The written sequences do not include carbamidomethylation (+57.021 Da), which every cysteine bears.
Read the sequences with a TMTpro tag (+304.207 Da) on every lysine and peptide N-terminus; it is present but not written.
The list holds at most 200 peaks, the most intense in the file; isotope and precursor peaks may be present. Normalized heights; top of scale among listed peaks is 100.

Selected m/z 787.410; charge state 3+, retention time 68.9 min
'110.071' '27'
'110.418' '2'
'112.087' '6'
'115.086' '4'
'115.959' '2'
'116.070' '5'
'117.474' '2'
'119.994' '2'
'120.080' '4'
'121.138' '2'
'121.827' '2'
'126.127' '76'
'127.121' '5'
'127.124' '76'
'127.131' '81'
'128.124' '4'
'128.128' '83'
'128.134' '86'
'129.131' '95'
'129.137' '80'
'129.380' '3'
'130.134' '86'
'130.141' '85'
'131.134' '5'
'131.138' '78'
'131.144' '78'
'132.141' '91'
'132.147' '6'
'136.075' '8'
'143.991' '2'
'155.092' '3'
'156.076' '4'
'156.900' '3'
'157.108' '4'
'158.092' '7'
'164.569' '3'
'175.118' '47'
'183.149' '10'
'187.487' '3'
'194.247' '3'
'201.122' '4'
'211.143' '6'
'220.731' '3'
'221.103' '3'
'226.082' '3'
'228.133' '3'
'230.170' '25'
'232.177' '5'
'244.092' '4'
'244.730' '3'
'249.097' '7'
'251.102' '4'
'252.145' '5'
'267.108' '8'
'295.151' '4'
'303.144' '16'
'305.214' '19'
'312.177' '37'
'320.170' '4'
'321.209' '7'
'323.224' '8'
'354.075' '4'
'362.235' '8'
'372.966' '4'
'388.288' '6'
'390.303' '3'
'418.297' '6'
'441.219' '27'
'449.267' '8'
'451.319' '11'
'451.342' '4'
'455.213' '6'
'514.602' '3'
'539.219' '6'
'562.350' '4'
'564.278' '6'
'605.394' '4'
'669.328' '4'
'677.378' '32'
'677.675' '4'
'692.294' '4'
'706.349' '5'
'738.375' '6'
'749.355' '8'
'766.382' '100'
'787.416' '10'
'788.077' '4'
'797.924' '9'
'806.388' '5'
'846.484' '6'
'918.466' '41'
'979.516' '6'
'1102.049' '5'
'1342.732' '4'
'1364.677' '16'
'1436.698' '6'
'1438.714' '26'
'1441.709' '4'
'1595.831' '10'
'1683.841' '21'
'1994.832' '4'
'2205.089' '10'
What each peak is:
y1 175.118
y2 312.177
y3 441.219
y5 669.328
y6 766.382
y12 1364.677
y14 1683.841
b1 362.235
b2 449.267
b3 562.350
b4 677.378
b12++ 797.924
y1-H2O 157.108
y1-NH3 158.092
y2-NH3 295.151
y4-NH3 539.219
y6-NH3 749.355
b6-NH3 979.516
internal PL-CO 183.149
internal SL 201.122
internal PL 211.143
internal EH-H2O 249.097
internal EH 267.108
internal YR 320.170
internal PIDE 455.213
H immonium 110.071
R-NH3 immonium 112.087
Y immonium 136.075
cleaved tag 305.214
reporter ion 126.127
reporter ion 127.121
reporter ion 127.124
reporter ion 127.131
reporter ion 128.124
reporter ion 128.128
reporter ion 128.134
reporter ion 129.131
reporter ion 129.137
reporter ion 130.134
reporter ion 130.141
reporter ion 131.134
reporter ion 131.138
reporter ion 131.144
reporter ion 132.141
reporter ion 132.147
Hits: {"GSLDYRPLTTADPIDEHR": "almost certain"}
Chemical formula: C96[13C]7H163N27[15N]2O34
Calculated mass: 2359.2093 Da
Share of listed intensity explained: 81%
Backbone bonds with an ion: 10 of 17
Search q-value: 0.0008
Protein's organism: Mus musculus
Observed mass: 2359.208 Da

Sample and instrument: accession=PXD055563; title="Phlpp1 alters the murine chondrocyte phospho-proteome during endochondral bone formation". The sample is from Mus musculus. Experimental condition: material: chondrocytes; extract: total protein (unenriched); fraction: 09. The digest was prepared with trypsin. Source instrument: Orbitrap Fusion Lumos.